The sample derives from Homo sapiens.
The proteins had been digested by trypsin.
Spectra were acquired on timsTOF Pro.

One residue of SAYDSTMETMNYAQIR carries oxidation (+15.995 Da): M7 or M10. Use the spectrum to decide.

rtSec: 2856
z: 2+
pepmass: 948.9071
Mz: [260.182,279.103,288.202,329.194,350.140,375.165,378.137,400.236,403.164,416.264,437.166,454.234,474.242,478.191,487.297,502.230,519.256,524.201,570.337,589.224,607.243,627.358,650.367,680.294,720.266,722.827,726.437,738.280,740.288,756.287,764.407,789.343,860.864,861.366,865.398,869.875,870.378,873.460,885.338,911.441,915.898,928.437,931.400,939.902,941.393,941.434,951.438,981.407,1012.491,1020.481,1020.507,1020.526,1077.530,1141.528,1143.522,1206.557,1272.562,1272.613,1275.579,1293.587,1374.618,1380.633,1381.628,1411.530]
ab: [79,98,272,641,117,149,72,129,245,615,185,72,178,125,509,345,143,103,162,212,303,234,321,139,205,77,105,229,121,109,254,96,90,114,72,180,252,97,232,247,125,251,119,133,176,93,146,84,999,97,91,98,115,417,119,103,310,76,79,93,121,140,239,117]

Putting the modification on M10 matches y7 at 911.441, y8 at 1012.491 and y9 at 1141.528; putting it on M7 does not. Site: M10. Peptide: SAYDSTMETM(ox)NYAQIR.

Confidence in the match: 99%
Fragment assignments:
  288.202 y2
  416.264 y3
  487.297 y4
  650.367 y5
  764.407 y6
  911.441 y7
  1012.491 y8
  1141.528 y9
  1272.562 y10
  869.875 y14^2
  437.166 b4
  524.201 b5
  756.287 b7
  885.338 b8
  1077.530 y9-64
  860.864 y14-18^2
  861.366 y14-17^2
  607.243 b6-18
  738.280 b7-18
  939.902 precursor-18^2
  870.378 y14^2 13C